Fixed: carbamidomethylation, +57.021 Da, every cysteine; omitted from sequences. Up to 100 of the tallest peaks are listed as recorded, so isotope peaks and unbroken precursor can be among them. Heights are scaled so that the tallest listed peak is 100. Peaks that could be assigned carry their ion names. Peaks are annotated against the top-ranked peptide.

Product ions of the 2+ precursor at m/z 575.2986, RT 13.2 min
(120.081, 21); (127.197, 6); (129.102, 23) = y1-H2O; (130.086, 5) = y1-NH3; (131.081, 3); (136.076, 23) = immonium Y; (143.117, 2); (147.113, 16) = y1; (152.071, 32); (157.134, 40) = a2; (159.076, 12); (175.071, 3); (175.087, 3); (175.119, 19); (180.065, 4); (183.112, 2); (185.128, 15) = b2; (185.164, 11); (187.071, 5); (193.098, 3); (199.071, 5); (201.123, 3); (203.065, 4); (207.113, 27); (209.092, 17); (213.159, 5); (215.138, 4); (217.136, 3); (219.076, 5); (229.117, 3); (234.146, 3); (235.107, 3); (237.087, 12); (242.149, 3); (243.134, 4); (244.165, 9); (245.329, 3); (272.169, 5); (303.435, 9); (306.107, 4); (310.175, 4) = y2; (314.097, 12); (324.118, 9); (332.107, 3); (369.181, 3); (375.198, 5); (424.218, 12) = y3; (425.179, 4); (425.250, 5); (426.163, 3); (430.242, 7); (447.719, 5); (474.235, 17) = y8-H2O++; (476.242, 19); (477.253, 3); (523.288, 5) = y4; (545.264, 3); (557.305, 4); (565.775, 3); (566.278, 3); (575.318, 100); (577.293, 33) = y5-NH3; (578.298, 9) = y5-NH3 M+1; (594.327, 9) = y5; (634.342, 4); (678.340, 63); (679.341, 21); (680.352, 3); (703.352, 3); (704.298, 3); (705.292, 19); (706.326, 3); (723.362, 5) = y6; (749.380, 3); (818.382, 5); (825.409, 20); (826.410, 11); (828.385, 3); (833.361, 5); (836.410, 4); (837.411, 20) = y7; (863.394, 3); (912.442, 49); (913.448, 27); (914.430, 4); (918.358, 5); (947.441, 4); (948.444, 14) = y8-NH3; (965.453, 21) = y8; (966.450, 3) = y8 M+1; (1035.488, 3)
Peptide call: ALQNEAVNYK
Match probability: 99%
Theoretical neutral mass: 1148.5826 Da
Precursor mass error: +0.1 ppm
Matched intensity: 28%
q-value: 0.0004
Source protein: Microtubule-actin cross-linking factor 1, isoforms 1/2/3/5 (MACF1, A0A2B4SNH0)
Taxon: Stylophora pistillata
Order taken from the database: A1-L2

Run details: Sample source (organism): Stylophora pistillata. Proteins were proteolysed with trypsin. Spectra were acquired by HCD fragmentation.